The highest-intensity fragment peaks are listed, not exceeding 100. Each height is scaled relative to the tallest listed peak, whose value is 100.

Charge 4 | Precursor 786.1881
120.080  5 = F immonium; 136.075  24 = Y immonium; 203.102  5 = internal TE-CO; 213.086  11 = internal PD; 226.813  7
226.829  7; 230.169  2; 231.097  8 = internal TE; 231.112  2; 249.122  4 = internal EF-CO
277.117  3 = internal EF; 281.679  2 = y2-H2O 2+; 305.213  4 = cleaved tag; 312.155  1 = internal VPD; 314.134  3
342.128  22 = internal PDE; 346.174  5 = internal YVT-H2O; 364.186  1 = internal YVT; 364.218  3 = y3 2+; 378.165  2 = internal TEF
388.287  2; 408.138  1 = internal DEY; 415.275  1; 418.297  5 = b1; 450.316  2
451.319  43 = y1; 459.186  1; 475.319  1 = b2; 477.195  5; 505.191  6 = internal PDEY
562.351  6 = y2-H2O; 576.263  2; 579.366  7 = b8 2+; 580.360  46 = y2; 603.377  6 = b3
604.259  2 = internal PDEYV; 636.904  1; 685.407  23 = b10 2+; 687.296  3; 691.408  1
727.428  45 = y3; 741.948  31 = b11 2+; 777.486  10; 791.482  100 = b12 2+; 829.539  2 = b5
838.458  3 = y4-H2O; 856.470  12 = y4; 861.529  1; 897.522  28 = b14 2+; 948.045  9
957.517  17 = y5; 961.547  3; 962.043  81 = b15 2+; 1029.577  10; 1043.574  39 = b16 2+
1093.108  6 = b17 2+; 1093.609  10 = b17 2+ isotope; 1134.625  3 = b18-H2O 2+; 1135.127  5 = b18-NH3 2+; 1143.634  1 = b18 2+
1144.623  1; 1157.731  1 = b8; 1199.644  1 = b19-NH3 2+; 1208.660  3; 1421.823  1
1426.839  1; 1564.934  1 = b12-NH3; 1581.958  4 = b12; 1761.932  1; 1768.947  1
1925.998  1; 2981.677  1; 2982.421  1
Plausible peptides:
1) [TMTpro]-LGQLLATRPDLVPDEYVTEFEK[TMTpro] - near certain
Monoisotopic mass: 3140.7255 Da
Share of listed intensity explained: 88%
Cleavages seen: 16 of 21
Source protein: Gene product involved in ubiquinone production (aarF, Q6MQN8)
Position in protein: 30-51
Organism: Bdellovibrio bacteriovorus
Order not shown by the fragments: A6-R8, P9-D10, P13-D14

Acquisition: The material is from Bdellovibrio bacteriovorus HD100. Experimental condition: strain: HD100 and K-12 MG1655; material: cell pellet; genotype: wild type; medium: Ca/HEPES buffer. Proteolysis: trypsin. Note that the instrument was Orbitrap Fusion Lumos.